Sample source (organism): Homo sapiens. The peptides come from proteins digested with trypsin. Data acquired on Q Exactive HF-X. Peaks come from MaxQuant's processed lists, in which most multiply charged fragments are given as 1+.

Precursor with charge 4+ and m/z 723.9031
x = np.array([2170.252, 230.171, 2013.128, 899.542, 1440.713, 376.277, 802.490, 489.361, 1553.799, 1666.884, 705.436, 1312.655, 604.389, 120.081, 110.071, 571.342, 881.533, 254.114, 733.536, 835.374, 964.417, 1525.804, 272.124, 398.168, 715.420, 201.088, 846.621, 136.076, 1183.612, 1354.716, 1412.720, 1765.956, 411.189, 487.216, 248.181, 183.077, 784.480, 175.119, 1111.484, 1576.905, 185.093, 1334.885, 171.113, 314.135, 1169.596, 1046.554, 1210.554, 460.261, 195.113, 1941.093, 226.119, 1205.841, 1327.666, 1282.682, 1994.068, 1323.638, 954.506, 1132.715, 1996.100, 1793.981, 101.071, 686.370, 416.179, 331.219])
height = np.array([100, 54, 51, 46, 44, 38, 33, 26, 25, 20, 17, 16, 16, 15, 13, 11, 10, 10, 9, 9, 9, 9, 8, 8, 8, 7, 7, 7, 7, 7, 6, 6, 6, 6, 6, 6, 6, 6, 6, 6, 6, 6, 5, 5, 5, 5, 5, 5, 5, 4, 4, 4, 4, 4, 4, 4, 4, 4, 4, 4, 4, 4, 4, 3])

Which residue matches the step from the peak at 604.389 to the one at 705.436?
Gap: 101.047 | Match: threonine (T) | Residue mass: 101.048

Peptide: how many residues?
Length: 23 residues.

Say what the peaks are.
y1 (376.277), y2 (489.361), y3 (604.389), y4 (705.436), y5 (802.490), y6 (899.542), b2 (201.088), b3 (272.124), b5 (416.179), b6 (487.216), b9 (1046.554), b10 (1183.612), b11 (1312.655), b12 (1440.713), b13 (1553.799), b14 (1666.884), b15 (1765.956), b17 (1994.068), y5-H2O (784.480), y6-H2O (881.533), b2-H2O (183.077), b3-H2O (254.114), b5-H2O (398.168), a12 (1412.720), a13 (1525.804), int PP (195.113), int PTD (314.135), int DPPT (411.189), imm Q (101.071), imm H (110.071), whole tag (230.171)

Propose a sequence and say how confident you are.
[Acetyl]-ASASGAMAK[TMT6plex]HEQILVLDPPTDLK[TMT6plex], probability 0.99